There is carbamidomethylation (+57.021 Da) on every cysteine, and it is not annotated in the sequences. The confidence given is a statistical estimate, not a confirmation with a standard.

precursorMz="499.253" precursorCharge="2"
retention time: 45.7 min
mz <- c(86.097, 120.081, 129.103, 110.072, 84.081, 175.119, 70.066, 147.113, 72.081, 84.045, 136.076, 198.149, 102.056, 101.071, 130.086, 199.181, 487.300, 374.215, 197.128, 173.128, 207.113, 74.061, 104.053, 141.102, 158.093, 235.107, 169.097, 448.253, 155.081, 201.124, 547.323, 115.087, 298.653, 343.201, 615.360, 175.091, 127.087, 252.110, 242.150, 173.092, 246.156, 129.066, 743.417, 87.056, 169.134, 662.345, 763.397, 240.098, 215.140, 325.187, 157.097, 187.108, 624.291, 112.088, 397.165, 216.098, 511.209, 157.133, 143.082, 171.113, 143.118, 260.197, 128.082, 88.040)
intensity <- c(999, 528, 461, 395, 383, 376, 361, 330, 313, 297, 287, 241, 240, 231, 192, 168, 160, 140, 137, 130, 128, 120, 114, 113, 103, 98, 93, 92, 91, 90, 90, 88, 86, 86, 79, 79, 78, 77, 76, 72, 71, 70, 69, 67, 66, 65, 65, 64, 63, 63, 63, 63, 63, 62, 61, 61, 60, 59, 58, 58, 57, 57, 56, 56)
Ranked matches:
- FSTDVTTAR (prob. 0.98)
Organism: Caenorhabditis elegans | Order not fixed by the main ion series: F1-S2
Annotation:
| m/z | ion |
|---|---|
| 120.081 | immonium F |
| 175.119 | y1+ |
| 72.081 | immonium V |
| 207.113 | a2+ |
| 74.061 | immonium T |
| 158.093 | y1-NH3+ |
| 235.107 | b2+ |
| 448.253 | y4+ |
| 547.323 | y5+ |
| 246.156 | y2+ |
| 662.345 | y6+ |
| 763.397 | y7+ |
| 112.088 | immonium R-NH3 |
| 88.040 | immonium D |

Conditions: Species listed for the study: Caenorhabditis elegans and Homo sapiens. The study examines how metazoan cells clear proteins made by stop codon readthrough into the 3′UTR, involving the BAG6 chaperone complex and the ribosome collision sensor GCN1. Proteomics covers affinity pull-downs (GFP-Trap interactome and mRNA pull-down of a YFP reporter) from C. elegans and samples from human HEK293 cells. Proteins were cut into peptides with trypsin. Instrument: Q Exactive HF, HCD.